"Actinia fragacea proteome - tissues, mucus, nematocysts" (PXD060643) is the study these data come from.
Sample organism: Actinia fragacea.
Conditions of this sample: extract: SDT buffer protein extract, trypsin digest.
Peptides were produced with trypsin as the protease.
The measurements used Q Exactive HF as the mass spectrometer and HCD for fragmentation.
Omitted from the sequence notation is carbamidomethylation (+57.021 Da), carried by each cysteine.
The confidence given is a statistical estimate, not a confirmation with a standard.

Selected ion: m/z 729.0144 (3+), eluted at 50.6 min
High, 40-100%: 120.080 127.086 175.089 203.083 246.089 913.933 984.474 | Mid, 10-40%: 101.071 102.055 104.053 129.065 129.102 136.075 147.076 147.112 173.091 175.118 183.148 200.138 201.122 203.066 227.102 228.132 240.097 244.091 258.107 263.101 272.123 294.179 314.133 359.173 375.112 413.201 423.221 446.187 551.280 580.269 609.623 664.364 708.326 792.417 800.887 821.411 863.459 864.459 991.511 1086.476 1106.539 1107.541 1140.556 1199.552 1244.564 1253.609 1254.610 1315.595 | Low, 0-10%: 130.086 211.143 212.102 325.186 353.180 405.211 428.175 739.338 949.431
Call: MNLPESVVAGTHNTEEGLMR
Match probability: 90%
Molecular formula: C90H149N27O32S2
Monoisotopic mass: 2184.0303 Da
Error: -4.1 ppm
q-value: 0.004
Source protein: Adenylate kinase 7-like (LOC116302742, A0A6P8IMA0)
Residues: 519-538
Specificity: one end was not made by the enzyme
Order taken from the database: M1-N2, P4-E5, S6-V8, G10-H12, N13-M19
Identified fragments:
246.09 b_2
913.93 y_17++
104.05 imm(M)
1244.56 y_11
1315.60 y_12
800.89 y_15++
175.12 y_1
102.06 imm(E)
359.17 b_3
609.62 y_17+++
949.43 y_8